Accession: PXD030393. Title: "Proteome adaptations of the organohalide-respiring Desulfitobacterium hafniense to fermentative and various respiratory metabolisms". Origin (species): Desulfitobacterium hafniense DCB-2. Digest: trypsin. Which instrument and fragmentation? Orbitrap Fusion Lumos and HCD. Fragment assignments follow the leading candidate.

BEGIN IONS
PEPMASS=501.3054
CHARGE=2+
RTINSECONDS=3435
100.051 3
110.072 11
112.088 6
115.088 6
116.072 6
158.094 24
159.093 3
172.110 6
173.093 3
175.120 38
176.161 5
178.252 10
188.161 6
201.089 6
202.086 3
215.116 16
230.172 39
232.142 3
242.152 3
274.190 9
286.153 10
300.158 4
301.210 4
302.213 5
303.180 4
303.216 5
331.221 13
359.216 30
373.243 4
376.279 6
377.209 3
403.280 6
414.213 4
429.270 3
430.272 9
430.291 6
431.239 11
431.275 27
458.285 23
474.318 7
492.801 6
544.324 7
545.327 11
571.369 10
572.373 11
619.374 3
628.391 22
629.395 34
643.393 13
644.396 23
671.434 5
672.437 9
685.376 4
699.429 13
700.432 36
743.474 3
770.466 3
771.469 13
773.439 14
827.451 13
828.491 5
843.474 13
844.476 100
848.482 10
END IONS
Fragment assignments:
112.088 imm. R-NH3
158.094 y1-NH3
175.120 y1
215.116 y2-NH3
230.172 intact tag
232.142 y2
242.152 internal IGA
286.153 y3-NH3
303.180 y3
331.221 a1
359.216 b1
414.213 y5-NH3
430.291 a2
431.239 y5
458.285 b2
544.324 y6
571.369 b3
628.391 b4
643.393 y7
671.434 a5
699.429 b5
770.466 b6
Suggested sequence: [TMT6plex]-EVIGAAGR
Est. probability: 0.99
Mods: a TMT 6/10/11-plex tag on the N-terminus
Formula: C40[13C]4H77N12[15N]O13
Calculated monoisotopic mass: 1000.5868 Da
Intensity explained: 39%
Bonds covered: 7 of 7
Protein: FMN-binding domain protein (Dhaf_0717, B8FVZ5)
Residues: 374-381
Organism: Desulfitobacterium hafniense
Neutral mass: 1000.596 Da
Order not fixed by the main ion series: none